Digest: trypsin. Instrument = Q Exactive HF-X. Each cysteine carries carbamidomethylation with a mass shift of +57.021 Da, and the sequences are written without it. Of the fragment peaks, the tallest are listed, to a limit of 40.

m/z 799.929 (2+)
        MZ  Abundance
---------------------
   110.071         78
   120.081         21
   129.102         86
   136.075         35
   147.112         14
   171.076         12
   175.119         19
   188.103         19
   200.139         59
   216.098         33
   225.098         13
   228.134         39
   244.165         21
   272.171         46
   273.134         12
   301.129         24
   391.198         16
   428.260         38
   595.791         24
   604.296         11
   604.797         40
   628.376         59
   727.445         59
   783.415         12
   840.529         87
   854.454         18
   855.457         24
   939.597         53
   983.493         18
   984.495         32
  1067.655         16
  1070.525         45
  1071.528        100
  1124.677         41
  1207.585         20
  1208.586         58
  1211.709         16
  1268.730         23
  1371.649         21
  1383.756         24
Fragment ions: y1 +R (175.12), y2 +P (272.17), y4 +GV (428.26), y6 +SI (628.38), y7 +V (727.45), y8 +I (840.53), y9 +V (939.60), y10 +Q (1067.66), y11 +G (1124.68), y12 +S (1211.71), y13 +G (1268.73), y14 +D (1383.76), b2 +NT (216.10), a2 (188.10)
Putative peptide: NTDGSGQVIVSIGVPR [almost certain, 99%]
Bonds covered: 12 of 15; Neutral mass: 1597.843 Da